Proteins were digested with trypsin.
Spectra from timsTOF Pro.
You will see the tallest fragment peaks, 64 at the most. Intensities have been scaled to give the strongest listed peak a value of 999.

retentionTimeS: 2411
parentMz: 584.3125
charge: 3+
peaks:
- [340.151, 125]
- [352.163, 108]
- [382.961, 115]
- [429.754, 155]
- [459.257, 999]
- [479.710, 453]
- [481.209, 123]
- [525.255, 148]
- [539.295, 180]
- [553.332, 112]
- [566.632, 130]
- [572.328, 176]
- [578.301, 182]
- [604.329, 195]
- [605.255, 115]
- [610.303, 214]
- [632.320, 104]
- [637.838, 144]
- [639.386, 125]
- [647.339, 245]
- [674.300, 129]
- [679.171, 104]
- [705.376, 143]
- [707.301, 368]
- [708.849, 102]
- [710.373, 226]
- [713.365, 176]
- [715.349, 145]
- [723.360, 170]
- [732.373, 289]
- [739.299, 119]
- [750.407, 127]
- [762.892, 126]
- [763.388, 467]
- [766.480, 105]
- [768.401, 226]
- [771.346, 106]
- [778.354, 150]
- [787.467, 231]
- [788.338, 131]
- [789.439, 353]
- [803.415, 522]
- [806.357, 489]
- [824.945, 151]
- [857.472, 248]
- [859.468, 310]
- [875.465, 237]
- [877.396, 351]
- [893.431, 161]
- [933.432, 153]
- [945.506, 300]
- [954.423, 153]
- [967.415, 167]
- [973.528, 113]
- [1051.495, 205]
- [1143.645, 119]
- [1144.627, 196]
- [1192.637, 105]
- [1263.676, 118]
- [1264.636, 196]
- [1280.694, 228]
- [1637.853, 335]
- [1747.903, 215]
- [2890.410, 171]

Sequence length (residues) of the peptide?
Length: 17 residues.

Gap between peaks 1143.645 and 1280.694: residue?
The gap comes to 137.049. The residue that fits is histidine (H), residue mass 137.059.

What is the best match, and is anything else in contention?
LIDEHGLDASKIPGTGK [99%]

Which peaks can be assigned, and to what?
459.26 -> y5; 787.47 -> y8; 429.75 -> y9 2+; 973.53 -> y10; 1143.65 -> y12; 572.33 -> y12 2+; 1280.69 -> y13; 705.38 -> y14 2+; 762.89 -> y15 2+; 1637.85 -> y16; 893.43 -> b8; 1051.50 -> b10; 1263.68 -> y13-NH3; 637.84 -> b12-H2O 2+; 578.30 -> precursor-H2O 3+

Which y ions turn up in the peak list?
y5, y8, y9, y10, y12, y13, y14, y15 and y16.